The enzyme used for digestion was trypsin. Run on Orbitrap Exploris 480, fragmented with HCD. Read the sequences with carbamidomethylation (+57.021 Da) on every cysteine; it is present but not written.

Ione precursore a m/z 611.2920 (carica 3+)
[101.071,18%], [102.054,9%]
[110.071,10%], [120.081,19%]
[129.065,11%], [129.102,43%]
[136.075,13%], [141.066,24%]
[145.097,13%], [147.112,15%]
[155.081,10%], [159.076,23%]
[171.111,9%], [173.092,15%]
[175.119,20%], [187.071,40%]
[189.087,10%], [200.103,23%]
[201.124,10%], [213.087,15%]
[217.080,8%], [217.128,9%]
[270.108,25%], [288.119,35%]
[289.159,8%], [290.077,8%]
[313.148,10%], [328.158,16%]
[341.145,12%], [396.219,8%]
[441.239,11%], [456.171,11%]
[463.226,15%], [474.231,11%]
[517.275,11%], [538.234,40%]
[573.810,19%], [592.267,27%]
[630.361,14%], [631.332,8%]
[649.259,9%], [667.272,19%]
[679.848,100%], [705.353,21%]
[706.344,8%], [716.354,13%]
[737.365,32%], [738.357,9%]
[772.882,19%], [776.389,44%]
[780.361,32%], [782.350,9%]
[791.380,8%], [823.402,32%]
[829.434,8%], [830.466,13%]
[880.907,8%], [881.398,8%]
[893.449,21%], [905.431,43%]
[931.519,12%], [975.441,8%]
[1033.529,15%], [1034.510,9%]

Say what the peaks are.
102.054: immonium E, 145.097: int(TA-CO), 155.081: int(TA-H2O), 159.076: a2, 173.092: int(TA), 175.119: y1, 187.071: b2, 189.087: int(DT-CO), 213.087: int(DP), 217.080: int(DT), 270.108: b3-H2O, 288.119: b3, 341.145: b4-H2O, 456.171: b5-H2O, 463.226: y4, 573.810: y10 2+, 592.267: y5, 679.848: y12 2+, 705.353: y6, 737.365: y13 2+, 772.882: y14 2+, 776.389: y7, 823.402: y15 2+, 905.431: y8, 1033.529: y9

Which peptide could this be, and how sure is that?
ADTADPDLKEALENSSR
Estimated probability: 99%
Likely co-fragmented peptide: AGAQLLEPM[Oxidation]M[Oxidation]K [z=2] - 129.065: b2, 147.112: y1, 200.103: b3, 538.234: y4, 780.361: y6, 893.449: y7